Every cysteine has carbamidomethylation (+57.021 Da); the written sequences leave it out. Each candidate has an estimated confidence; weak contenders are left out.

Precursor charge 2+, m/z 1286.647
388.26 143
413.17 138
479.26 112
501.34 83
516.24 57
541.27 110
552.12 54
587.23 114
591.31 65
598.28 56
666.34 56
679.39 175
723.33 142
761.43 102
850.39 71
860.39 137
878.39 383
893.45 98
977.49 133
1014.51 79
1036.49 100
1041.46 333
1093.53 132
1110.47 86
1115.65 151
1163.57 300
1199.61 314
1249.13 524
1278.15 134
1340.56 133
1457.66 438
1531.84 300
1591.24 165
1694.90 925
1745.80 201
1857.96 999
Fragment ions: y4 (388.26), y5 +L (501.34), y11 (1115.65), y15 (1531.84), y16 +Y (1694.90), y17 +Y (1857.96), y22^2 (1199.61), b6 (587.23), b8 +KY (878.39), b9 +Y (1041.46), b13 (1457.66), b19^2 (1036.49), b23^2 (1249.13), b8-18 (860.39), b10-18 (1110.47), b12-18 (1340.56), a8 (850.39), prec-17^2 (1278.15)
Possible peptides:
- SSPDAEKYYSETVSSLNNVLAKLG, probability 0.90
Chemical formula: C112H178N28O41; Cleavages seen: 9 of 23; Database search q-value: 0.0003

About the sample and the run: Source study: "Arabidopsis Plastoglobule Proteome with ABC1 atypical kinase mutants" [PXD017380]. The origin of the sample is Arabidopsis thaliana. Sample conditions: strain: Col-0; time: 2.5 weeks growth; medium: soil, 16 hour photoperiod. The protein sample was treated with trypsin for digestion. Source instrument: Q Exactive.